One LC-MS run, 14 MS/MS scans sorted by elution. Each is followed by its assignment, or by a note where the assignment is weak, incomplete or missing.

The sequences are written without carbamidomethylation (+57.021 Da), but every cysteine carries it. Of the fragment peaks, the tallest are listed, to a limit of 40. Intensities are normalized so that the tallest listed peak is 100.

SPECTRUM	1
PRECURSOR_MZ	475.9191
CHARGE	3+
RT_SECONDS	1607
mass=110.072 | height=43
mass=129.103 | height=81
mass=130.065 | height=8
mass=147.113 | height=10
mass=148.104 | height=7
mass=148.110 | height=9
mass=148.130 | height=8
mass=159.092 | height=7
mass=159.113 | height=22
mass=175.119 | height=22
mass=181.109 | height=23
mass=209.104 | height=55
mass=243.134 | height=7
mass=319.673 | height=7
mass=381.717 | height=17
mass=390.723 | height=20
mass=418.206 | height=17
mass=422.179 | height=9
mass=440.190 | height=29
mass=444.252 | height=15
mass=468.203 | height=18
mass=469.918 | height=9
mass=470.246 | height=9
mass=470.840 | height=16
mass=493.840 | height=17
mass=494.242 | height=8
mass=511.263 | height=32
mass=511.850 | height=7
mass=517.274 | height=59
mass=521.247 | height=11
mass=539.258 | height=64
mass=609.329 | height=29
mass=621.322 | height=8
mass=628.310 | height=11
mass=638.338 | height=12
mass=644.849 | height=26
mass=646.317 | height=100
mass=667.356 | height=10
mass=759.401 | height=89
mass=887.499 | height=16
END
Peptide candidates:
1. HASSGVKLEVNER	high
Mass error: -1.2 ppm | Cleavages seen: 9 of 12 | Protein match: Huntingtin-interacting protein 1-related protein (HIP1R, O75146)
Peaks accounted for: immonium H at 110.072, y1 at 175.119, a2 at 181.109, b2 at 209.104, internal LE at 243.134, b8-H2O 2+ at 381.717, b8 2+ at 390.723, y3 at 418.206, b5-H2O at 422.179, b5 at 440.190, y7 2+ at 444.252, precursor-H2O 3+ at 469.918, precursor-NH3 3+ at 470.246, a6 at 511.263, y4 at 517.274, b6-H2O at 521.247, b6 at 539.258, y11 2+ at 609.329, y5-H2O at 628.310, y12 2+ at 644.849, y5 at 646.317, b7 at 667.356, y6 at 759.401, y7 at 887.499

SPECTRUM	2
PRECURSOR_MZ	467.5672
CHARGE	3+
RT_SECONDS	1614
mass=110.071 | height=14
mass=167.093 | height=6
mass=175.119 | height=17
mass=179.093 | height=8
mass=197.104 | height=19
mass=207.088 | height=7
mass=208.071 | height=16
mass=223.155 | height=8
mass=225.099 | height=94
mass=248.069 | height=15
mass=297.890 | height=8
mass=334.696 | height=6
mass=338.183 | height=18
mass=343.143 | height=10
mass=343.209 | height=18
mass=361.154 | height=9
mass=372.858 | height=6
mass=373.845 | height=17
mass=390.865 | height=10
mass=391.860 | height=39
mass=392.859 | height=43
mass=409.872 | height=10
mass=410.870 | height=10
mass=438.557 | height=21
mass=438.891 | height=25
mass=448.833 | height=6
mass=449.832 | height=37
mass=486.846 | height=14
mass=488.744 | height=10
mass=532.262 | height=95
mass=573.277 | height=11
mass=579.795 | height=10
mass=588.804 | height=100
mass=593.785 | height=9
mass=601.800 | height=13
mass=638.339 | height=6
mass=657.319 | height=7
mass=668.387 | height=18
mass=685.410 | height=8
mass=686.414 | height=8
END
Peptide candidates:
1. SHISCMPGTVRR	high
Mass error: -1.1 ppm | Cleavages seen: 6 of 11 | Protein match: CUB and sushi domain-containing protein 1 (CSMD1, Q96PZ7)
Peaks accounted for: immonium H at 110.071, y1 at 175.119, a2 at 197.104, b2-H2O at 207.088, b2 at 225.099, internal SC at 248.069, y6-NH3 2+ at 334.696, b3 at 338.183, internal ISC-H2O at 343.143, y6 2+ at 343.209, internal ISC at 361.154, y11 3+ at 438.557, y11 3+ isotope at 438.891, y8 2+ at 488.744, y9 2+ at 532.262, y10-H2O 2+ at 579.795, y10 2+ at 588.804, y6-NH3 at 668.387, y6 at 685.410

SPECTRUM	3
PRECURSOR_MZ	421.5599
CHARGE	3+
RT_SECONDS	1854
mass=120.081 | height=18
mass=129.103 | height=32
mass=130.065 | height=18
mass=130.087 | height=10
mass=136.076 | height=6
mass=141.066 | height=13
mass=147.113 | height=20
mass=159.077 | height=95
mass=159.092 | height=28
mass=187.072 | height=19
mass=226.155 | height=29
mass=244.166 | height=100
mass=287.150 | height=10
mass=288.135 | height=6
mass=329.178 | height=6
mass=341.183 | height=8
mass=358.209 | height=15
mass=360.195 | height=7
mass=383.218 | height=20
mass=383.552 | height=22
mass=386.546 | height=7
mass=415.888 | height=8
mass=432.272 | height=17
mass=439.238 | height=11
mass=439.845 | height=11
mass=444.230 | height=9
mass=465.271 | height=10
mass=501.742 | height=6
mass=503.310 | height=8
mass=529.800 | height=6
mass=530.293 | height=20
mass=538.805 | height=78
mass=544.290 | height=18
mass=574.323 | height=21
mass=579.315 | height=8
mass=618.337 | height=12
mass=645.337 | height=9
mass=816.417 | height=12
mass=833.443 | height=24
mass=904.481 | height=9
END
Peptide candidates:
1. DAFRKTWNPK	high
Mass error: +0.9 ppm | Cleavages seen: 8 of 9 | Protein match: Striatin-3 (STRN3, Q13033)
Peaks accounted for: immonium F at 120.081, y1-H2O at 129.103, y1-NH3 at 130.087, y1 at 147.113, a2 at 159.077, immonium W at 159.092, b2 at 187.072, y2-H2O at 226.155, y2 at 244.166, internal TW at 288.135, y3-NH3 at 341.183, y3 at 358.209, b6 2+ at 360.195, y9 3+ at 383.218, y9 3+ isotope at 383.552, precursor-NH3 3+ at 415.888, internal FRK at 432.272, b7-H2O 2+ at 444.230, y7 2+ at 465.271, b8-NH3 2+ at 501.742, internal AFRK at 503.310, y8-H2O 2+ at 529.800, y8-NH3 2+ at 530.293, y8 2+ at 538.805, y4 at 544.290, y9 2+ at 574.323, b5 at 618.337, y5 at 645.337

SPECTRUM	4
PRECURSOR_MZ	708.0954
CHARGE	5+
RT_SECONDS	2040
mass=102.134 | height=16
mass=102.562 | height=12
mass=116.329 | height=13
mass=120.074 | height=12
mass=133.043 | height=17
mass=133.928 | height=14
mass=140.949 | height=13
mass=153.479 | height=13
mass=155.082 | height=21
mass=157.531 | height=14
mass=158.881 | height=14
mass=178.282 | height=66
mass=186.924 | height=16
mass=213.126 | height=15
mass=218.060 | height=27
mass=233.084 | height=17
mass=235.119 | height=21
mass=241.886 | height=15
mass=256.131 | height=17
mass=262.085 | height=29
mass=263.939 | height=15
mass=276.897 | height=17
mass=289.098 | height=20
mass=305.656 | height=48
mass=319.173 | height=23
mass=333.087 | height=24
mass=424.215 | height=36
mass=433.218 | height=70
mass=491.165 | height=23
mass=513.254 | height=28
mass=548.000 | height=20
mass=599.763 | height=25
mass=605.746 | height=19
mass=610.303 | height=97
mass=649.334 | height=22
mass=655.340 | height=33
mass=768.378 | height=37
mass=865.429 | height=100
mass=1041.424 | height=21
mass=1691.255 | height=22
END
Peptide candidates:
1. TCQLNGHWSGSQPHCSGDATGTCGDPGTPGHGSR	low
Peaks accounted for: immonium C(cam) at 133.043, internal PG at 155.082, internal CG at 218.060, internal PH at 235.119, internal PGT at 256.131, b2 at 262.085, internal CQ at 289.098, y6 2+ at 305.656, y3 at 319.173, internal CGD at 333.087, y9-H2O 2+ at 424.215, y9 2+ at 433.218, y5 at 513.254, y6 at 610.303, y8 at 768.378, y9 at 865.429

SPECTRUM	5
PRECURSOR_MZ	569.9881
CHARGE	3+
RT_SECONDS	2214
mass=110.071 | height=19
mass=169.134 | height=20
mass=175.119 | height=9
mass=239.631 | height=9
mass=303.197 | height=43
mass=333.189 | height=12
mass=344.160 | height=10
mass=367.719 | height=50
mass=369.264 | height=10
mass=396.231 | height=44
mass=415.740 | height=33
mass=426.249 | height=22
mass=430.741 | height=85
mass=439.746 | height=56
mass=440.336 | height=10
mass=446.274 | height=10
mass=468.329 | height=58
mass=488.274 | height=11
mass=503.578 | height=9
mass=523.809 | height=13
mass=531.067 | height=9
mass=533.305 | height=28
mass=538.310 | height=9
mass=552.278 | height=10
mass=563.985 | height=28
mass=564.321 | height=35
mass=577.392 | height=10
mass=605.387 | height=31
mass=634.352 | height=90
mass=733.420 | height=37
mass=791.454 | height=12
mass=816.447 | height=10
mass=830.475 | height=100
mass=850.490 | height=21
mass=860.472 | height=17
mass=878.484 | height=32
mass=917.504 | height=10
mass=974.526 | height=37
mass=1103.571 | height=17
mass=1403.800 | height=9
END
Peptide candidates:
1. RLVVHEGSPVTSISAR	high
Mass error: -0.2 ppm | Cleavages seen: 12 of 15 | Protein match: WD repeat-containing protein 13 (WDR13, Q9H1Z4)
Peaks accounted for: immonium H at 110.071, y1 at 175.119, b5 2+ at 303.197, y3 at 333.189, b6 2+ at 367.719, b3 at 369.264, b7 2+ at 396.231, y8 2+ at 415.740, b8-H2O 2+ at 430.741, b8 2+ at 439.746, a4 at 440.336, y4 at 446.274, b4 at 468.329, b9 2+ at 488.274, y5 at 533.305, precursor-H2O 3+ at 563.985, precursor-H2O 3+ isotope at 564.321, a5 at 577.392, b5 at 605.387, y6 at 634.352, y7 at 733.420, b7 at 791.454, y8 at 830.475, a8 at 850.490, b8-H2O at 860.472, b8 at 878.484, y9 at 917.504, y10 at 974.526, y11 at 1103.571

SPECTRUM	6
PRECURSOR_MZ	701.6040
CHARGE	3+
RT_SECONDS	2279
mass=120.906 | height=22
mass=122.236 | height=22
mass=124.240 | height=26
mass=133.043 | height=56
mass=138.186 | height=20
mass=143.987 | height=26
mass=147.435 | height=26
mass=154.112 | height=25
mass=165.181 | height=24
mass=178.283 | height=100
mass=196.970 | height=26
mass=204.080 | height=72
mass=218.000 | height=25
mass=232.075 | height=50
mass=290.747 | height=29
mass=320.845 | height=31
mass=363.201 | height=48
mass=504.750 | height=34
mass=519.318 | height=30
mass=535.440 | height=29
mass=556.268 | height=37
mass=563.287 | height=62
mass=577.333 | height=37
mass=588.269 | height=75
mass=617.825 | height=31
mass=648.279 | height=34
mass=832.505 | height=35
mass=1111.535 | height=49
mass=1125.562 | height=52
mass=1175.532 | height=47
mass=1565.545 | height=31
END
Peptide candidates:
1. CANCFDCPGCM[Oxidation]HTLSTR	fairly high
Mass error: +0.2 ppm | Cleavages seen: 4 of 16 | Protein match: Dynactin subunit 4 (DCTN4, Q9UJW0)
Peaks accounted for: a1 at 133.043, a2 at 204.080, b2 at 232.075, y3 at 363.201, y10-CH4SO 2+ at 556.268, y5 at 577.333, y10 2+ at 588.269, y10-CH4SO at 1111.535, y10 at 1175.532

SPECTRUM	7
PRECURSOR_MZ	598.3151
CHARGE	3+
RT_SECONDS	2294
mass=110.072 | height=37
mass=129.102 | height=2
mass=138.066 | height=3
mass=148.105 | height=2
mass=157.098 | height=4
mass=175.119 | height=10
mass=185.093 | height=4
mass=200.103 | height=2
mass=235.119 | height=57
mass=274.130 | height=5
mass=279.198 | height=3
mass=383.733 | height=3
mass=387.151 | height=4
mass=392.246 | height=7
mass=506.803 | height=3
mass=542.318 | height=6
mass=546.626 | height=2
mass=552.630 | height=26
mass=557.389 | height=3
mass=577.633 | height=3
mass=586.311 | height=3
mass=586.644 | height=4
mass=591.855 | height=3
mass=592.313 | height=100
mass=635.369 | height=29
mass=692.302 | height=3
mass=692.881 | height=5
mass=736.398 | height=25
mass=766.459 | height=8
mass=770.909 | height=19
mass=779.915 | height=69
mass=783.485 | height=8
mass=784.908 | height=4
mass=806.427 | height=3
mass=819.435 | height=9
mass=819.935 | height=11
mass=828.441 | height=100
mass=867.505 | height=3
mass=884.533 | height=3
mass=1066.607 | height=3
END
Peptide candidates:
1. HPSSDSVAQTPELLRR	high
Mass error: +0.4 ppm | Cleavages seen: 12 of 15 | Protein match: MAP kinase-activating death domain protein (MADD, Q8WXG6)
Peaks accounted for: immonium H at 110.072, internal PS-CO at 157.098, y1 at 175.119, internal PS at 185.093, internal AQ at 200.103, b2 at 235.119, y4 2+ at 279.198, y6-NH3 2+ at 383.733, internal PSSD at 387.151, y6 2+ at 392.246, y8 2+ at 506.803, y9 2+ at 542.318, y15 3+ at 552.630, y4 at 557.389, y10 2+ at 591.855, precursor-H2O 3+ at 592.313, y11 2+ at 635.369, b7-H2O at 692.302, y12 2+ at 692.881, y13 2+ at 736.398, y6-NH3 at 766.459, y14-H2O 2+ at 770.909, y14 2+ at 779.915, y6 at 783.485, y15-H2O 2+ at 819.435, y15-NH3 2+ at 819.935, y15 2+ at 828.441, y7-NH3 at 867.505, y7 at 884.533, y9-NH3 at 1066.607

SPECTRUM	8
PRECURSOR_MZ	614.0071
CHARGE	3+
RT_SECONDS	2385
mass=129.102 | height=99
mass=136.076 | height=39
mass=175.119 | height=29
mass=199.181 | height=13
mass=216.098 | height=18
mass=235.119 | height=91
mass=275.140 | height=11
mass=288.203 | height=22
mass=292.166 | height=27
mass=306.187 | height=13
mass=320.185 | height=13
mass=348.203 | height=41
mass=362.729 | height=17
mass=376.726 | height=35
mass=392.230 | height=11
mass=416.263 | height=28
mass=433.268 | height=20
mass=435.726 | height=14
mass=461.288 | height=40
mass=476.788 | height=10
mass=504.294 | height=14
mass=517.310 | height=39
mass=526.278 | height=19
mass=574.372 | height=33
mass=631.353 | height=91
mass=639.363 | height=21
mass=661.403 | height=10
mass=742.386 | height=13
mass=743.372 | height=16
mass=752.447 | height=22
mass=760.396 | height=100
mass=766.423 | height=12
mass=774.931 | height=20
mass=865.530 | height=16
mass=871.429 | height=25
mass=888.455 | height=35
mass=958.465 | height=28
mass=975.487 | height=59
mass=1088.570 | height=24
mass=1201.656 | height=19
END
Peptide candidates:
1. YKPHILLSQENTQIR	high
Mass error: -0.4 ppm | Cleavages seen: 12 of 14 | Protein match: Suppressor of IKBKE 1 (SIKE1, Q9BRV8)
Peaks accounted for: immonium Y at 136.076, y1 at 175.119, internal SQ at 216.098, internal PH at 235.119, b2-NH3 at 275.140, y2 at 288.203, b2 at 292.166, b5 2+ at 320.185, internal PHI at 348.203, b6 2+ at 376.726, y3 at 416.263, b7 2+ at 433.268, y7-H2O 2+ at 435.726, internal PHIL at 461.288, b8 2+ at 476.788, y4 at 517.310, b4 at 526.278, internal PHILL at 574.372, y5 at 631.353, b5 at 639.363, internal PHILLS at 661.403, y6-H2O at 742.386, y6-NH3 at 743.372, b6 at 752.447, y6 at 760.396, y13-NH3 2+ at 766.423, y13 2+ at 774.931, b7 at 865.530, y7-NH3 at 871.429, y7 at 888.455, y8-NH3 at 958.465, y8 at 975.487, y9 at 1088.570, y10 at 1201.656

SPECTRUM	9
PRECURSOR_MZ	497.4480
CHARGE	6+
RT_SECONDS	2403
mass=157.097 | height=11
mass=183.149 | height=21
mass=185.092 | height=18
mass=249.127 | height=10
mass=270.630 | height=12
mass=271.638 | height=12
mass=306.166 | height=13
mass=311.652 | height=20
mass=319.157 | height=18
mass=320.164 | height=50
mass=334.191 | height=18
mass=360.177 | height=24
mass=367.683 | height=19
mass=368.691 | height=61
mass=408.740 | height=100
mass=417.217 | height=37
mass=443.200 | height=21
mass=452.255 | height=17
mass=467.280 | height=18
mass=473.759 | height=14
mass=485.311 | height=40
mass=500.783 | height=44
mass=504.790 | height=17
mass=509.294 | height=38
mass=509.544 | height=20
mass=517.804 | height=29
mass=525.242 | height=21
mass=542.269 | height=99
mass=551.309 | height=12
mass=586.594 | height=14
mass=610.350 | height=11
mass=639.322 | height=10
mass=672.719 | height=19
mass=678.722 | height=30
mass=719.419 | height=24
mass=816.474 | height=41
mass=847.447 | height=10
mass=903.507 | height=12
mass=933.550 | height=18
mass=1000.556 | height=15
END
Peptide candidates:
1. VDRGNPPPIPPKKPGLSQTPSPPHPQLK	fairly high
Mass error: -0.4 ppm | Cleavages seen: 11 of 27 | Protein match: Cortactin-binding protein 2 (CTTNBP2, Q8WZ74)
Peaks accounted for: internal PS-CO at 157.097, internal PS at 185.092, b5 2+ at 271.638, b6-NH3 2+ at 311.652, b6 2+ at 320.164, y9 3+ at 334.191, b7-NH3 2+ at 360.177, b7 2+ at 368.691, y7 2+ at 408.740, b8 2+ at 417.217, internal DRGN at 443.200, y8 2+ at 452.255, b9 2+ at 473.759, y4 at 485.311, y9 2+ at 500.783, b5-NH3 at 525.242, b5 at 542.269, y10 2+ at 551.309, b6 at 639.322, y19 3+ at 678.722, y6 at 719.419, y7 at 816.474, y8 at 903.507, y9 at 1000.556

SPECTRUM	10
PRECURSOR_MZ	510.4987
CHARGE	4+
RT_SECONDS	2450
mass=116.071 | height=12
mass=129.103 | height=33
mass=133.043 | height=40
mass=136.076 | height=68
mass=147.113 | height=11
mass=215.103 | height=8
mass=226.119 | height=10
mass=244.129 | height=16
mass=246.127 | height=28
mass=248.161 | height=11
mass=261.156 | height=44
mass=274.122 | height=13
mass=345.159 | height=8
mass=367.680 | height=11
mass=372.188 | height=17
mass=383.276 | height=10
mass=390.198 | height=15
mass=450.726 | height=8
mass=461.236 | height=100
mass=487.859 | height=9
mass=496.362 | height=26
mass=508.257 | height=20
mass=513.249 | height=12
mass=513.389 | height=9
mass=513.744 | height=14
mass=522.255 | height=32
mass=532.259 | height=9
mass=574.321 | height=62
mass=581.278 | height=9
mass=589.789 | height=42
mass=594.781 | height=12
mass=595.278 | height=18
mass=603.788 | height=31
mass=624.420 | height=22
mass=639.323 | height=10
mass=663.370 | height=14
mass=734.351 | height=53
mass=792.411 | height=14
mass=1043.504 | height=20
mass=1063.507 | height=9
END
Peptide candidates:
1. KVDKNDEAEYICIAENK	fairly high
Mass error: -1.0 ppm | Cleavages seen: 7 of 16 | Protein match: Neural cell adhesion molecule 1 (NCAM1, P13591)
Peaks accounted for: y1-H2O at 129.103, immonium C(cam) at 133.043, immonium Y at 136.076, y1 at 147.113, internal VD at 215.103, y2-NH3 at 244.129, internal IC-CO at 246.127, y2 at 261.156, internal IC at 274.122, internal CIA at 345.159, y6 2+ at 367.680, y3-H2O at 372.188, y3 at 390.198, b8 2+ at 450.726, y4 at 461.236, y5 at 574.321, y6 at 734.351

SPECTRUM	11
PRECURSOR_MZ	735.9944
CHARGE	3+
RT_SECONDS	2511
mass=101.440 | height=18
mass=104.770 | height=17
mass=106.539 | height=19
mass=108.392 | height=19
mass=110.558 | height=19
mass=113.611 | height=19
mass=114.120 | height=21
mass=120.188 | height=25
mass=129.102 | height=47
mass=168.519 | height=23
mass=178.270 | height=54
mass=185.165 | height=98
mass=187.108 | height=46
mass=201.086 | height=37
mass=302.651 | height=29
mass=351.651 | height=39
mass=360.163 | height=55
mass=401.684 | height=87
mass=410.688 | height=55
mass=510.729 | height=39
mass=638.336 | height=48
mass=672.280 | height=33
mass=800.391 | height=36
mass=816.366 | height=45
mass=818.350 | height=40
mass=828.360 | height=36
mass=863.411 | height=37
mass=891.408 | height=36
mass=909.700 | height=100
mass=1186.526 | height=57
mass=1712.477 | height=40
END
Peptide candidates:
1. [Gln->pyro-Glu]-QRHAQDTAEGDDVTYM[Oxidation]LEK	fairly high
Mass error: -1.4 ppm | Cleavages seen: 6 of 18 | Protein match: CTTNBP2 N-terminal-like protein (CTTNBP2NL, Q9P2B4)
Peaks accounted for: y1-H2O at 129.102, b5 2+ at 302.651, b6-NH3 2+ at 351.651, b6 2+ at 360.163, b7-H2O 2+ at 401.684, b7 2+ at 410.688, b9 2+ at 510.729, y6 at 800.391, a8 at 863.411, b8 at 891.408, y10 at 1186.526

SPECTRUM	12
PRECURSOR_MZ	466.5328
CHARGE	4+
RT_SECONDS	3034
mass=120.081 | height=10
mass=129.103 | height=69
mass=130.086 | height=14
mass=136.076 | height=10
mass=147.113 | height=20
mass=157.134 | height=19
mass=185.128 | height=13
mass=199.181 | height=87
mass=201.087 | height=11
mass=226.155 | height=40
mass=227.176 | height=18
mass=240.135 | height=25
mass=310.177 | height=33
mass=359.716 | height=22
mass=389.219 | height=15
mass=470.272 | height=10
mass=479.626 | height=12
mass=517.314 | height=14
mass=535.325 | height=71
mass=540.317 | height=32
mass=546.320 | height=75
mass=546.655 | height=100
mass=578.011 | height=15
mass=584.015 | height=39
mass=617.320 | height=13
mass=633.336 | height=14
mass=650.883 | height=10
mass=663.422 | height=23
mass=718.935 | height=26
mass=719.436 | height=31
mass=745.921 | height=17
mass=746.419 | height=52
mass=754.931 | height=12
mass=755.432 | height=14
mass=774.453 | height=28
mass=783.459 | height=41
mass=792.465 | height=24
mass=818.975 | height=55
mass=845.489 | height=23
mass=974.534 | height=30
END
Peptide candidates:
1. LLAEIRYLVEKPKYK	high
Mass error: -0.5 ppm | Cleavages seen: 9 of 14 | Protein match: Actin-related protein 10 (ACTR10, Q9NZ32)
Peaks accounted for: y1-H2O at 129.103, y1-NH3 at 130.086, immonium Y at 136.076, y1 at 147.113, internal LA-CO at 157.134, internal LA at 185.128, a2 at 199.181, internal AE at 201.087, internal KP at 226.155, b2 at 227.176, y2 at 310.177, internal PKY at 389.219, internal AEIR at 470.272, y11 3+ at 479.626, y4-H2O at 517.314, y4 at 535.325, y13 3+ at 546.320, y13 3+ isotope at 546.655, y14 3+ at 584.015, y5 at 663.422, y11 2+ at 718.935, y11 2+ isotope at 719.436, y6-H2O at 774.453, y12 2+ at 783.459, y6 at 792.465, y13 2+ at 818.975

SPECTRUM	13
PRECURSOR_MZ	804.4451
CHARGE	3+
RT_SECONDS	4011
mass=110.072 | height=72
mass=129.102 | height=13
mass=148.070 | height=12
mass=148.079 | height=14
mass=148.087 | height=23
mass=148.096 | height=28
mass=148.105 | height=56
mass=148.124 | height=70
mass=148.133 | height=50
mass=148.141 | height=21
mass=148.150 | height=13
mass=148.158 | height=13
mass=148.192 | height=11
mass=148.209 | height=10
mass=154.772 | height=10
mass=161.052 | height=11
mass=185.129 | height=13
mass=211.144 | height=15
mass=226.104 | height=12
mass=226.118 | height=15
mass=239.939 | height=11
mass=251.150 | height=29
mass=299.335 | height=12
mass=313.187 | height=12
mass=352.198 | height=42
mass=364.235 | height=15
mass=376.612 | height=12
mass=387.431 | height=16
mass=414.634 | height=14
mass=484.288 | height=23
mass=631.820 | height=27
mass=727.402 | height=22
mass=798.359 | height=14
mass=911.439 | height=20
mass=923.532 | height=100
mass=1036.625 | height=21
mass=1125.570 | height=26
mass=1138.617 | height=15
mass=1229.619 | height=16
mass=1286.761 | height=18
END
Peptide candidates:
1. TLHTTASNWLHLIPQTLSHLK	fairly high
Mass error: +0.6 ppm | Cleavages seen: 6 of 20 | Protein match: Cytoplasmic dynein 1 heavy chain 1 (DYNC1H1, Q14204)
Peaks accounted for: immonium H at 110.072, y1-H2O at 129.102, b3 at 352.198, internal LHL at 364.235, y4 at 484.288, b11 2+ at 631.820, y8 at 923.532, y9 at 1036.625, b10 at 1125.570, y11 at 1286.761

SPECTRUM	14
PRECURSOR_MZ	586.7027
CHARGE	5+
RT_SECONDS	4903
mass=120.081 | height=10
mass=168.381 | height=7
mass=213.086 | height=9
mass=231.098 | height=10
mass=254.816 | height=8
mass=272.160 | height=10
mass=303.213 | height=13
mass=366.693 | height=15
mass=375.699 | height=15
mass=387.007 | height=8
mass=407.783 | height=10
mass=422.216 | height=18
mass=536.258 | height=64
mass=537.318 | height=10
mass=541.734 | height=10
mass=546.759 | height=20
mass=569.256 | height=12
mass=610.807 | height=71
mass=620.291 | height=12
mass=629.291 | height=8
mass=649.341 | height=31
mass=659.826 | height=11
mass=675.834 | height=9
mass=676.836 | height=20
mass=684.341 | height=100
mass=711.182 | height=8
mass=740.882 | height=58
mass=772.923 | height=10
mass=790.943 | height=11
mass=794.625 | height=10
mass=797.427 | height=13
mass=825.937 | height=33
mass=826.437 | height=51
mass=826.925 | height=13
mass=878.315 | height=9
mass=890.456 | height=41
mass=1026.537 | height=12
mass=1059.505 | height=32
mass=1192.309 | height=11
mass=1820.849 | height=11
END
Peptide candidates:
1. HQGVNITETGLEGLLFGMLDRETDRK	fairly high
Mass error: +0.3 ppm | Cleavages seen: 11 of 25 | Protein match: HEAT repeat-containing protein 5B (HEATR5B, Q9P2D3)
Peaks accounted for: immonium F at 120.081, internal TE-H2O at 213.086, internal TE at 231.098, internal TGL at 272.160, y2 at 303.213, b7-H2O 2+ at 366.693, b7 2+ at 375.699, b4 at 422.216, b5 at 536.258, y10 2+ at 610.807, b6 at 649.341, b13-H2O 2+ at 659.826, y11-NH3 2+ at 675.834, y11 2+ at 684.341, y12 2+ at 740.882, y13 2+ at 797.427, y14 2+ at 825.937, y14 2+ isotope at 826.437, y15 2+ at 890.456

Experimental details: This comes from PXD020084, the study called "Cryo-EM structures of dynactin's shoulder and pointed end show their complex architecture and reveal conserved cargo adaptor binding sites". The sample was obtained from Homo sapiens. Structural study of the dynactin complex combining cryo-EM with crosslinking mass spectrometry to build models of the shoulder and pointed end. Purified dynactin was crosslinked with BS3, digested, and crosslinked peptides were enriched by strong cation exchange and size exclusion chromatography fractionation before LC-MS/MS; crosslinks support subunit assignment. Sample details: run type: fraction series; material: purified dynactin complex from brain; treatment: BS3 crosslinking; dose: 1.5 mM BS3; time: 2 hours crosslinking at 4 °C; extract: strong cation exchange crosslink enrichment; fraction: SCX fractions 22-23. Digest: trypsin. The instrument used was Orbitrap Fusion Lumos.